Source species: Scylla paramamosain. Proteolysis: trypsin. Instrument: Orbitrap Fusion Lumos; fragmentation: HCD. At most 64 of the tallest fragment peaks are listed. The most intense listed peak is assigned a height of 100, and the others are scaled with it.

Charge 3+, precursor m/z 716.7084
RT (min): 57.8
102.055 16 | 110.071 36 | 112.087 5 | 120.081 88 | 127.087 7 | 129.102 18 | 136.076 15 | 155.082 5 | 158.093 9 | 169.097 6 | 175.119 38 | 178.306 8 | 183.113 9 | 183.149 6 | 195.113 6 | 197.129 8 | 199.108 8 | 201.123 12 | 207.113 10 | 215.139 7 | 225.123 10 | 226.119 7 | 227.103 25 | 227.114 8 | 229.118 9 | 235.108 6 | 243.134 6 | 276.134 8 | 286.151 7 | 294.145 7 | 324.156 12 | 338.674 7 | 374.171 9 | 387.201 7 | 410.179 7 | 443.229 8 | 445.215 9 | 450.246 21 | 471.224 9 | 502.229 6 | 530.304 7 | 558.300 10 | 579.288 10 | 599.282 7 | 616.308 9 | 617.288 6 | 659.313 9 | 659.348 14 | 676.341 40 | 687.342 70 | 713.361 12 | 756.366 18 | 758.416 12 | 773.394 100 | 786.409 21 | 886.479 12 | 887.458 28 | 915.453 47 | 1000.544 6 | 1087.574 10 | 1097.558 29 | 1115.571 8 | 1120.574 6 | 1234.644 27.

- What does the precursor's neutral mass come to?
  Take the m/z, subtract 1.00728, multiply what remains by 3, and you get 2147.103 Da.

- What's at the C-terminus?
  R = arginine.

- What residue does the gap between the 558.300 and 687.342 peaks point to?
  Between the peaks lies a gap of 129.042, matching glutamate (E), for which the residue mass is 129.043.

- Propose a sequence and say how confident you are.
    SRNSIEVELSFLPPEFQR: firm

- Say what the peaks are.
  773.39 y6
120.08 Imm-F
687.34 b6
915.45 b8
676.34 y5
175.12 y1
1097.56 b10-H2O
887.46 y15-NH3^2+
227.10 int. PE
450.25 y3
786.41 b7
756.37 y6-NH3
102.06 Imm-E
659.35 a6
201.12 int. SI
758.42 a7
886.48 y7
324.16 int. PPE
225.12 int. IE-H2O
1087.57 a10
207.11 int. SF-CO
558.30 b5
579.29 y4
229.12 int. EV
445.22 b4
158.09 y1-NH3
183.11 int. SI-H2O
659.31 y5-NH3
374.17 int. PEF
471.22 int. PPEF
199.11 int. PE-CO
227.11 b2-NH3
1115.57 b10
276.13 int. FQ
338.67 y5^2+
286.15 y2-NH3
387.20 y6^2+
599.28 int. PPEFQ
530.30 a5
215.14 int. IE-CO
195.11 int. PP
235.11 int. SF
243.13 int. IE
1120.57 y9
502.23 int. PEFQ
112.09 Imm-R-NH3